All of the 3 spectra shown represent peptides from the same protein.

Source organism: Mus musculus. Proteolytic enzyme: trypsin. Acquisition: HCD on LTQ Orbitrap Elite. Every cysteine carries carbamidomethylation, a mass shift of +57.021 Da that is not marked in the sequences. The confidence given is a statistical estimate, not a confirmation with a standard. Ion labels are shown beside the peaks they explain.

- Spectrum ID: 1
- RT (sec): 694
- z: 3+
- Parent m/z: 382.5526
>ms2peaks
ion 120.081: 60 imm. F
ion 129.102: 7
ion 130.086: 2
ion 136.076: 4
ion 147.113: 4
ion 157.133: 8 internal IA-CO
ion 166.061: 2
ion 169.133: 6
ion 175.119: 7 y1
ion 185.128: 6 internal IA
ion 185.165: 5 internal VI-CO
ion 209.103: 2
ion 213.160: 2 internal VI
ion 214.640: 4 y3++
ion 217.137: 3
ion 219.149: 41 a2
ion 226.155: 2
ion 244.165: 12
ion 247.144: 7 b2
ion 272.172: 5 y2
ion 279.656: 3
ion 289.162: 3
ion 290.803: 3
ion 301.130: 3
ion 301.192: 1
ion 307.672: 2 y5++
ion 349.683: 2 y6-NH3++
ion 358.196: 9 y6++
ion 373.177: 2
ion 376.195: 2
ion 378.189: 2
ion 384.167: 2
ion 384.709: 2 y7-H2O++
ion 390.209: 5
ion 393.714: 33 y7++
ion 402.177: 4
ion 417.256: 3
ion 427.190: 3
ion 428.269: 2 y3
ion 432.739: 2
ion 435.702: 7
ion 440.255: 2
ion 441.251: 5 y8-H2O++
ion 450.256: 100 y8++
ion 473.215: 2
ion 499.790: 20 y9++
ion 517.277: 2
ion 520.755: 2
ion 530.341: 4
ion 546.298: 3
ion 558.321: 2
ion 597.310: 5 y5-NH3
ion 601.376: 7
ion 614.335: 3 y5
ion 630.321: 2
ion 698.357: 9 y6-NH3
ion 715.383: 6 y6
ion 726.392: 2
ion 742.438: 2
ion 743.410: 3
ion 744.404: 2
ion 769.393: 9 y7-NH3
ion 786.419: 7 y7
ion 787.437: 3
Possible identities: {"FVIATGERPR": "high"}

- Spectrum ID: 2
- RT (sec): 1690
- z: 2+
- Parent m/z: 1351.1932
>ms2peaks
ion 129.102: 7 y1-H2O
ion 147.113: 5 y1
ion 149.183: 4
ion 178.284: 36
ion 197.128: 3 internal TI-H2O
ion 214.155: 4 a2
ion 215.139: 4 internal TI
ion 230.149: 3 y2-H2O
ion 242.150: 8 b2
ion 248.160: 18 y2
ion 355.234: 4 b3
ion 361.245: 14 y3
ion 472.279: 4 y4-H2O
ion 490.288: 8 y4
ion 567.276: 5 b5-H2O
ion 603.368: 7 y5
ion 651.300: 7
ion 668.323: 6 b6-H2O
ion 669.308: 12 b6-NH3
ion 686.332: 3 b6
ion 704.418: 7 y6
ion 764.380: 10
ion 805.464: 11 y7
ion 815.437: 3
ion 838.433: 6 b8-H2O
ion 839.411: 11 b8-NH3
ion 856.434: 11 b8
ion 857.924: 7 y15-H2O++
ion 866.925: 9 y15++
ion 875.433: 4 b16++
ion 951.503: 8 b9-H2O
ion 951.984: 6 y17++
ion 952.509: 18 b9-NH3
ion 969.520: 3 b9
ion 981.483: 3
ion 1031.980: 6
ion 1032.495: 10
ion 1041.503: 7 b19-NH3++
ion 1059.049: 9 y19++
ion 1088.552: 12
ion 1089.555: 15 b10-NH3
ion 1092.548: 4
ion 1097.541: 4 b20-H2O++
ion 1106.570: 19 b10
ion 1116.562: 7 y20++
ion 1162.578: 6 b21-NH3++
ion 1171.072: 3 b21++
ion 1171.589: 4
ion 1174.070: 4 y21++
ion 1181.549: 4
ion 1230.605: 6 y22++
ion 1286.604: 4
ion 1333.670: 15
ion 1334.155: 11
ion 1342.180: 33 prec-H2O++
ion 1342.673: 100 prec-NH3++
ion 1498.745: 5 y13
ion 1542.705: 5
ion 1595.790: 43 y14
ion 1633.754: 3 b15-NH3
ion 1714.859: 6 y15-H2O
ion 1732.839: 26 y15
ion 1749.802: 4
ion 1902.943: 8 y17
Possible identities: {"QLLDDTIGIHPTCGEVFTTLEITK": "high"}

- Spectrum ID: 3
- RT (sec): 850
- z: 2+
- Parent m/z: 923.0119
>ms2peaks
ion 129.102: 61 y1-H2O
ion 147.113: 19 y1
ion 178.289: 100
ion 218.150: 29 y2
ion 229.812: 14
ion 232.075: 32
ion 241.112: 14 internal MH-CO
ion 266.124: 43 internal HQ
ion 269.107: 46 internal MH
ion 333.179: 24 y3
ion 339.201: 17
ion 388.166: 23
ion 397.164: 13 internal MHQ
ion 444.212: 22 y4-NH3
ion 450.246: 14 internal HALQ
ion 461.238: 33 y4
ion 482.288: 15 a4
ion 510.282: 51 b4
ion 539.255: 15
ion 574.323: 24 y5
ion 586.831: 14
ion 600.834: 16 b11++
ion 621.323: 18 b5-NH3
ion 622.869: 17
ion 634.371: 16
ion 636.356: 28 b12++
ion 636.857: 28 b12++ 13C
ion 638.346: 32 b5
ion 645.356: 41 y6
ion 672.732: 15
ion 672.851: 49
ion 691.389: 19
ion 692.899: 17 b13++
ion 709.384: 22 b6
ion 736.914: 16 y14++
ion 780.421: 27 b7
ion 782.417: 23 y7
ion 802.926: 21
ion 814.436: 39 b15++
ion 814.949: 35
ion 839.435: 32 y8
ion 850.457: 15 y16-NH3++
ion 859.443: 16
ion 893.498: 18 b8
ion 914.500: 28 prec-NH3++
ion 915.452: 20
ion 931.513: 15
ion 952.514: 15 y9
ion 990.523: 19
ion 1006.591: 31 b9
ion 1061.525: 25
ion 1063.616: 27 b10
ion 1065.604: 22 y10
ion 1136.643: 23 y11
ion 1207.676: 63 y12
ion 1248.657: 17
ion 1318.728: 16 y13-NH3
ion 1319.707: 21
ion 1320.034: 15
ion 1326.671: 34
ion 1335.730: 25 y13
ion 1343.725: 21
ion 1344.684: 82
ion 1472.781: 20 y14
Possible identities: {"KLMHQAALLGHALQDAK": "high"}

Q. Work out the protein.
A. Thioredoxin reductase 3 (Txnrd3, Q99MD6).

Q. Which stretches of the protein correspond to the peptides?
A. KLMHQAALLGHALQDAK (221-237), FVIATGERPR (310-319), QLLDDTIGIHPTCGEVFTTLEITK (616-639).

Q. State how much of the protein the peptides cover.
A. 8%, that is 51 of 652 residues.